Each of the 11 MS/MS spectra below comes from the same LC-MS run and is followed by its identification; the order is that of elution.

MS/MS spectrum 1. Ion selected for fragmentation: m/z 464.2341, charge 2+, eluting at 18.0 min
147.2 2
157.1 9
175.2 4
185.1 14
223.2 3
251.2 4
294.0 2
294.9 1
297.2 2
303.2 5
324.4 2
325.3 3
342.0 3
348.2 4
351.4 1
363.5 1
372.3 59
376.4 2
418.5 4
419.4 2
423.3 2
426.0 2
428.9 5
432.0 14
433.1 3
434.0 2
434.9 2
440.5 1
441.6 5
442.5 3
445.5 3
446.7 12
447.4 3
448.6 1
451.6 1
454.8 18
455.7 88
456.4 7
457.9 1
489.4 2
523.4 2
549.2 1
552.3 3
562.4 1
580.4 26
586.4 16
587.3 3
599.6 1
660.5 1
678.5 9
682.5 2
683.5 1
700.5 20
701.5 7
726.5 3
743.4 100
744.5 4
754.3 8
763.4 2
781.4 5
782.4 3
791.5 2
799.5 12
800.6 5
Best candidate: ALYGM(ox)TQK, probability 99%
Peaks accounted for: y5+ 580.4 | y6+ 743.4 | y6++ 372.3 | y7++ 428.9 | b2+ 185.1 | b3+ 348.2 | b5+ 552.3 | b7+ 781.4 | a2+ 157.1 | y6+ isotope 744.5 | b7+ isotope 782.4

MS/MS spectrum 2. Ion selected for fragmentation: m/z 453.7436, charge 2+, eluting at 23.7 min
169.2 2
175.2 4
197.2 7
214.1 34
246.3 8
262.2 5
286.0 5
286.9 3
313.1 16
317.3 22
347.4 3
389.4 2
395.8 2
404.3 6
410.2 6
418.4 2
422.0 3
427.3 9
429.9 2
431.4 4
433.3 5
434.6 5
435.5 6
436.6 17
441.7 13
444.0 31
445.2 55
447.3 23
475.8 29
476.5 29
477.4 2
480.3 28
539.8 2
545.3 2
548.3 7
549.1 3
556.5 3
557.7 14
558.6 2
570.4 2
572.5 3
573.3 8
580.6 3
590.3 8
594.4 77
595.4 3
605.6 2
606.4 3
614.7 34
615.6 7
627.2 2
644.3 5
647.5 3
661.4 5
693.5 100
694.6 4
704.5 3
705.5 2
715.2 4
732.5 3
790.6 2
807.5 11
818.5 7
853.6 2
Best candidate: VNVNYAAR, probability 99%
Peaks accounted for: y1+ 175.2 | y2+ 246.3 | y3+ 317.3 | y4+ 480.3 | y5+ 594.4 | y6+ 693.5 | y7+ 807.5 | b2+ 214.1 | b3+ 313.1 | b4+ 427.3 | b5+ 590.3 | b6+ 661.4 | b7+ 732.5 | b2-NH3+ 197.2 | b4-NH3+ 410.2 | b5-NH3+ 573.3 | b6-NH3+ 644.3 | a7+ 704.5 | precursor-H2O++ 445.2 | y5+ isotope 595.4 | y6+ isotope 694.6

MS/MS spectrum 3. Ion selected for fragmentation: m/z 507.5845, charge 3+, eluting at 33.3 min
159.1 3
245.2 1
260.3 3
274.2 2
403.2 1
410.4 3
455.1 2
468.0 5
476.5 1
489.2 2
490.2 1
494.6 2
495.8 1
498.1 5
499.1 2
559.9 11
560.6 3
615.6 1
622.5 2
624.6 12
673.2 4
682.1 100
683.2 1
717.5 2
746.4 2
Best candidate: SADELADNTKSELK, probability 99%
Peaks accounted for: y2+ 260.3 | y7++ 410.4 | y8++ 468.0 | y10++ 559.9 | y11++ 624.6 | y12++ 682.1 | y12+++ 455.1 | b2+ 159.1 | b3+ 274.2 | b4+ 403.2

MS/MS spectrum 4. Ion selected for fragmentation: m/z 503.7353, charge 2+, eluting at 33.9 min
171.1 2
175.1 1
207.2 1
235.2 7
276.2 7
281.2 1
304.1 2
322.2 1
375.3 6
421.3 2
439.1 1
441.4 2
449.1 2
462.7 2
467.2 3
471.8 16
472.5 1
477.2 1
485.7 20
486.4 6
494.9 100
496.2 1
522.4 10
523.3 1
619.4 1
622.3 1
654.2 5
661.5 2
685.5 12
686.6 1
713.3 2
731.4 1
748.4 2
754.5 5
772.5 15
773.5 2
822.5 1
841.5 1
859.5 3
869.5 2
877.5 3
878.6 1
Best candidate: M(ox)SSYFVTR, probability 99%
Peaks accounted for: y2+ 276.2 | y3+ 375.3 | y4+ 522.4 | y5+ 685.5 | y6+ 772.5 | y7+ 859.5 | b2+ 235.2 | b6+ 731.4 | y6-H2O+ 754.5 | y7-H2O++ 421.3 | b4-H2O+ 467.2 | precursor-H2O++ 494.9 | y4+ isotope 523.3 | y5+ isotope 686.6 | y6+ isotope 773.5

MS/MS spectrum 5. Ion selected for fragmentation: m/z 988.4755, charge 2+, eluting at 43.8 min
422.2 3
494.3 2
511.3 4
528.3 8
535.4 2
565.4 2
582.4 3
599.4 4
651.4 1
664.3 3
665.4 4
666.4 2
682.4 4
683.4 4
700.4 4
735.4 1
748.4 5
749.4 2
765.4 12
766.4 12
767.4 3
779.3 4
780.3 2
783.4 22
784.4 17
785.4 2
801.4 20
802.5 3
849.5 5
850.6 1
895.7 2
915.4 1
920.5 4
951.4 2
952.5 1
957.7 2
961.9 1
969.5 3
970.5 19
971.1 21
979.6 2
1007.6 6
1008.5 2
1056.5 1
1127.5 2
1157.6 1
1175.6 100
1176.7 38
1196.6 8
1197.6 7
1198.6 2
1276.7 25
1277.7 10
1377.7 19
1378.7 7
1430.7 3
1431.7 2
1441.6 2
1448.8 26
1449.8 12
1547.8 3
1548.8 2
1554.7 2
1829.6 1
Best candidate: ADNQVATTPASANAELSGMK, probability 99%
Peaks accounted for: y4+ 422.2 | y5+ 535.4 | y6+ 664.3 | y7+ 735.4 | y8+ 849.5 | y9+ 920.5 | y10+ 1007.6 | y12+ 1175.6 | y13+ 1276.7 | y14+ 1377.7 | y15+ 1448.8 | y16+ 1547.8 | y18++ 895.7 | b5+ 528.3 | b6+ 599.4 | b7+ 700.4 | b8+ 801.4 | b10+ 969.5 | b11+ 1056.5 | y12-H2O+ 1157.6 | y15-H2O+ 1430.7 | y16-H2O++ 765.4 | b5-NH3+ 511.3 | b6-NH3+ 582.4 | b7-H2O+ 682.4 | b8-H2O+ 783.4 | b8+ isotope 802.5 | y8+ isotope 850.6 | y10+ isotope 1008.5 | y12+ isotope 1176.7 | y13+ isotope 1277.7 | y14+ isotope 1378.7 | y15+ isotope 1449.8 | y16+ isotope 1548.8

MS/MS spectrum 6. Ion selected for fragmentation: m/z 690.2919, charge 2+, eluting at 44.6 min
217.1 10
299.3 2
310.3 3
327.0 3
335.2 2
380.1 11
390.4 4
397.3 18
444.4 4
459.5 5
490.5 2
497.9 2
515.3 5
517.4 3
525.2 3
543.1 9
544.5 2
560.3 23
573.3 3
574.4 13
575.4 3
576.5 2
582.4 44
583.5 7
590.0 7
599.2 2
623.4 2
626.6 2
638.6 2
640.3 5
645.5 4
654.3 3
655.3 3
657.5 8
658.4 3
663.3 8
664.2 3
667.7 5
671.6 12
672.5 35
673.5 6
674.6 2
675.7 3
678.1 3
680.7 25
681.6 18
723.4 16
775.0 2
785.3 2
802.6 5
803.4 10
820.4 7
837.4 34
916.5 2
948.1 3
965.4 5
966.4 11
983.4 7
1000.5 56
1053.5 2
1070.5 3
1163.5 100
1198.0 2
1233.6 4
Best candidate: SEYYNYYSYK, probability 99%
Peaks accounted for: y2+ 310.3 | y3+ 397.3 | y4+ 560.3 | y5+ 723.4 | y6+ 837.4 | y7+ 1000.5 | y8+ 1163.5 | y8++ 582.4 | b2+ 217.1 | b3+ 380.1 | b4+ 543.1 | b7+ 983.4 | b8+ 1070.5 | b9+ 1233.6 | b4-H2O+ 525.2 | b5-NH3+ 640.3 | b6-NH3+ 803.4 | b7-H2O+ 965.4 | b7-NH3+ 966.4 | b8-NH3+ 1053.5 | a4+ 515.3

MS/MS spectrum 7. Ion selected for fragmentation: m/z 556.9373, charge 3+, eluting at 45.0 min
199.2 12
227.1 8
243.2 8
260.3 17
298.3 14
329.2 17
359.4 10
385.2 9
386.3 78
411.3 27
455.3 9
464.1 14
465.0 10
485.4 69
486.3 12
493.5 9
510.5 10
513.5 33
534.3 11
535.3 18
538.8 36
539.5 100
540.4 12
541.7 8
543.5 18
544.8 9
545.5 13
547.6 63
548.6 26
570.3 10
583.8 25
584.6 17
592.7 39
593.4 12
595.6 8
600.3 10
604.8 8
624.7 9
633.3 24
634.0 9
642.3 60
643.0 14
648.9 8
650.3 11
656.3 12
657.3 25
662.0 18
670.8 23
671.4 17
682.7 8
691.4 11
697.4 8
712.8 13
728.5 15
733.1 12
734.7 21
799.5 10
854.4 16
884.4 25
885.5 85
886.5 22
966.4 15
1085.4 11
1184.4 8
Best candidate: GFTTNESANYVVGGPR, probability 90%
Peaks accounted for: y3+ 329.2 | y4+ 386.3 | y5+ 485.4 | y5++ 243.2 | y10++ 510.5 | y13++ 682.7 | y14++ 733.1 | b6+ 650.3 | b10+ 1085.4 | b10++ 543.5 | b11++ 592.7 | b12++ 642.3 | b13++ 670.8 | b13-H2O++ 662.0 | b6-NH3+ or b12-H2O++ 633.3 | y5+ isotope 486.3

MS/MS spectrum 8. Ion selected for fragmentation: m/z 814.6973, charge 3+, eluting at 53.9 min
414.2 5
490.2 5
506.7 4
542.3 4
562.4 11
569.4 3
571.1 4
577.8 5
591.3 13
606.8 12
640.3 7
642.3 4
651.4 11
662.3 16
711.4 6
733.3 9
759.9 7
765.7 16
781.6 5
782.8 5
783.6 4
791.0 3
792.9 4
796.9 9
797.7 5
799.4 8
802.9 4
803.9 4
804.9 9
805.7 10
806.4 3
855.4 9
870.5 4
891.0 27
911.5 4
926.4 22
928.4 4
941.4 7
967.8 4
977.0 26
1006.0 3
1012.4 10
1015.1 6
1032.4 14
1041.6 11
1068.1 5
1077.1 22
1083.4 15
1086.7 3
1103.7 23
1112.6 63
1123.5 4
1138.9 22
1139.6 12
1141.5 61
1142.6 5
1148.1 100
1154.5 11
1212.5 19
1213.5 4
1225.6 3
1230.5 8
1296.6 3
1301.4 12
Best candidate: AAAEAPAEEATEAPAEEAAATEAAAE, probability 90%
Peaks accounted for: y5+ 490.2 | y6+ 591.3 | y7+ 662.3 | y8+ 733.3 | y13+ 1230.5 | b5+ 414.2 | b8+ 711.4 | b11+ 1012.4 | b12+ 1141.5 | b13+ 1212.5 | b13++ 606.8 | b18++ 855.4 | b19++ 891.0 | b20++ 926.4 | b21++ 977.0 | b22++ 1041.6 | b23++ 1077.1 | b24++ 1112.6 | b25++ 1148.1 | b12-H2O+ 1123.5 | b22-H2O++ 1032.4 | b24-H2O++ 1103.7 | b25-H2O++ 1138.9 | b12+ isotope 1142.6 | b13+ isotope 1213.5

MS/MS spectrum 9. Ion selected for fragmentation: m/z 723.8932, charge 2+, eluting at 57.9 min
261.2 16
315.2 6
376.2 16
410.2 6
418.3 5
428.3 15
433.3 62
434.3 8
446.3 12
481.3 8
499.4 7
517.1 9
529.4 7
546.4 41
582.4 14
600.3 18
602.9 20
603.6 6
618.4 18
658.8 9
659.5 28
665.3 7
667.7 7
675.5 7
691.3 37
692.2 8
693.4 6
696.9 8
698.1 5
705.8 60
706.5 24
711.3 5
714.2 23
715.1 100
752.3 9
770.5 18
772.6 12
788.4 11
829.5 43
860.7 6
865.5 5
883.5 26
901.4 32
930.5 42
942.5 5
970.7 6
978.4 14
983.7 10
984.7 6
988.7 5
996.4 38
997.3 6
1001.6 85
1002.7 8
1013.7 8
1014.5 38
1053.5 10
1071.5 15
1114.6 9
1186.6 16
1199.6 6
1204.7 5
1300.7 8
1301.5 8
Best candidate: SGSTIATGLLLGDNK, probability 99%
Peaks accounted for: y2+ 261.2 | y3+ 376.2 | y4+ 433.3 | y5+ 546.4 | y6+ 659.5 | y7+ 772.6 | y8+ 829.5 | y9+ 930.5 | y10+ 1001.6 | y11+ 1114.6 | b5+ 446.3 | b6+ 517.1 | b7+ 618.4 | b8+ 675.5 | b9+ 788.4 | b10+ 901.4 | b11+ 1014.5 | b12+ 1071.5 | b13+ 1186.6 | b14+ 1300.7 | y5-NH3+ 529.4 | b4-H2O+ 315.2 | b5-H2O+ 428.3 | b6-H2O+ 499.4 | b7-H2O+ 600.3 | b9-H2O+ 770.5 | b10-H2O+ 883.5 | b12-H2O+ 1053.5 | a5+ 418.3 | precursor-H2O++ 715.1 | y4+ isotope 434.3 | y10+ isotope 1002.7 | b14+ isotope 1301.5

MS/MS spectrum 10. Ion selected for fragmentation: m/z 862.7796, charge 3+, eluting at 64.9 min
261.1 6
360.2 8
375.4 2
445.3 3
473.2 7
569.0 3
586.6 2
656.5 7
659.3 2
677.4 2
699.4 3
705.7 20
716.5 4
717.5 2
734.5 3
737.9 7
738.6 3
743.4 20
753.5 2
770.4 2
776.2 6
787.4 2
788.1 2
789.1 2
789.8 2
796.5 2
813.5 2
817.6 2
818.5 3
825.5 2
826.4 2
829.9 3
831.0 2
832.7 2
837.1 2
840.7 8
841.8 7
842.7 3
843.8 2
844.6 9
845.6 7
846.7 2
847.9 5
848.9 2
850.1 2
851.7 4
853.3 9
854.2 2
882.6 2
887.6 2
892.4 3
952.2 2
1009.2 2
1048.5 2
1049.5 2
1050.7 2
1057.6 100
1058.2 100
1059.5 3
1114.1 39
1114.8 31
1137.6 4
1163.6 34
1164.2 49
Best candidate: LFVLPNETVVYPGHGAPTTIGM(ox)EK, probability 90%
Peaks accounted for: y8+ 892.4 | y14++ 737.9 | y15++ 787.4 | y16++ 837.1 | y20++ 1057.6 | y20+++ 705.7 | y21++ 1114.1 | y21+++ 743.4 | y22++ 1163.6 | b2+ 261.1 | b3+ 360.2 | b4+ 473.2 | b7+ 813.5 | b16++ 847.9

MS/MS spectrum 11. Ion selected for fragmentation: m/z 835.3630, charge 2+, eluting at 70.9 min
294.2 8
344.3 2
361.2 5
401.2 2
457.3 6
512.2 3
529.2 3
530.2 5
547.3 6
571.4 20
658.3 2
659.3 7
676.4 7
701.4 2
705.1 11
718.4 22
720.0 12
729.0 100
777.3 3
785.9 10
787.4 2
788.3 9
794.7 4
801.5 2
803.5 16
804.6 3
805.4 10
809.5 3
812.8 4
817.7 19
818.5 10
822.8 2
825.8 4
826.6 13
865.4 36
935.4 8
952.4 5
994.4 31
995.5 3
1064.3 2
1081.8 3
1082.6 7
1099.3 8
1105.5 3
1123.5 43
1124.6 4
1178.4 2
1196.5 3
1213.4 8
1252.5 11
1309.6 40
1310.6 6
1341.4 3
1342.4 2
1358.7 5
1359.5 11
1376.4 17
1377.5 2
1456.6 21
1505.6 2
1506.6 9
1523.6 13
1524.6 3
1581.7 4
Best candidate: VNFGEEEFM(ox)NYFK, probability 99%
Peaks accounted for: y2+ 294.2 | y3+ 457.3 | y4+ 571.4 | y5+ 718.4 | y6+ 865.4 | y7+ 994.4 | y8+ 1123.5 | y9+ 1252.5 | y10+ 1309.6 | y11+ 1456.6 | y11++ 729.0 | y12++ 785.9 | b3+ 361.2 | b5+ 547.3 | b6+ 676.4 | b7+ 805.4 | b8+ 952.4 | b9+ 1099.3 | b10+ 1213.4 | b12+ 1523.6 | y5-NH3+ 701.4 | y8-H2O+ 1105.5 | y11-H2O++ 720.0 | b3-NH3+ 344.3 | b4-NH3+ 401.2 | b5-H2O+ 529.2 | b5-NH3+ 530.2 | b6-H2O+ 658.3 | b6-NH3+ 659.3 | b7-H2O+ 787.4 | b7-NH3+ 788.3 | b8-NH3+ 935.4 | b9-NH3+ 1082.6 | b10-NH3+ 1196.5 | b11-H2O+ 1358.7 | b11-NH3+ 1359.5 | b12-H2O+ 1505.6 | b12-NH3+ 1506.6 | precursor-H2O++ 826.6 | y7+ isotope 995.5 | y8+ isotope 1124.6 | y10+ isotope 1310.6 | b12+ isotope 1524.6

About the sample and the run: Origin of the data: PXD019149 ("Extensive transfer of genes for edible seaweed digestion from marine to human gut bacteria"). The sample was obtained from Bacteroides thetaiotaomicron. Sample conditions: strain: 3731. Protease for the digest: trypsin. These are CID spectra acquired on LTQ Orbitrap Classic. Fragments were measured at unit resolution, so match them within 0.5 m/z.